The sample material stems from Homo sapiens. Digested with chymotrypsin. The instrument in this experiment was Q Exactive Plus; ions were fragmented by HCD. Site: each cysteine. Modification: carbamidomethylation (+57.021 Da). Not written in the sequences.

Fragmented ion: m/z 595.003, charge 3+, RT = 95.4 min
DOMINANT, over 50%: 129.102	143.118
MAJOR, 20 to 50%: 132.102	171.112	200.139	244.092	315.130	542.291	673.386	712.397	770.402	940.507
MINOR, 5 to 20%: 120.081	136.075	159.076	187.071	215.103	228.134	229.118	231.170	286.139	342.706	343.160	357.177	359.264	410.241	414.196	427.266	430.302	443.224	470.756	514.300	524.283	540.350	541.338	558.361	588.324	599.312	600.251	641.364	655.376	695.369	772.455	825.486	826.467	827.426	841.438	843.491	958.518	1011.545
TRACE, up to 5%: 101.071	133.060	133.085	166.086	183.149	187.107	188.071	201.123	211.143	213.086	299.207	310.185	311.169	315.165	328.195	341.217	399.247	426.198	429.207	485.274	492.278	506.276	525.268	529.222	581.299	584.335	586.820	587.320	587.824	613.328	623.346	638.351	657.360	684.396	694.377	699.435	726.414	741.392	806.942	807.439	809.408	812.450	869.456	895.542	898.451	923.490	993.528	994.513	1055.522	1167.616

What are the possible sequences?
#1 AVDAKNLLDAVDQAKVL (prob. 99%)

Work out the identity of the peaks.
{"imm Q": 101.07, "y1": 132.10, "a2": 143.12, "int DA-CO": 159.08, "b2": 171.11, "int DA": 187.07, "int VD-CO": 187.11, "int AK": 200.14, "int LD-CO": 201.12, "int VD": 215.10, "int NL": 228.13, "int LD": 229.12, "y2": 231.17, "int DQ": 244.09, "b3": 286.14, "int AKV": 299.21, "int DQA": 315.13, "int DAK": 315.17, "y6-H2O++": 328.20, "int NLL": 341.22, "int VDQ": 343.16, "b4": 357.18, "y3": 359.26, "int AVDQ": 414.20, "int AKNL": 427.27, "int DAKN": 429.21, "y4": 430.30, "int DQAK": 443.22, "b9++": 470.76, "b5": 485.27, "b10++": 506.28, "y5-NH3": 541.34, "y5": 558.36, "b6-H2O": 581.30, "y11-NH3++": 584.34, "b6": 599.31, "b12++": 613.33, "y6-H2O": 655.38, "y6": 673.39, "b7-NH3": 695.37, "b7": 712.40, "y7": 772.46, "y15++": 806.94, "y15++ isotope": 807.44, "b8": 825.49, "y8": 843.49, "b9": 940.51, "y9": 958.52, "b10-H2O": 993.53, "b10-NH3": 994.51, "b10": 1011.55}

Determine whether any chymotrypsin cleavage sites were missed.
Missed after L7 and L8; count 2.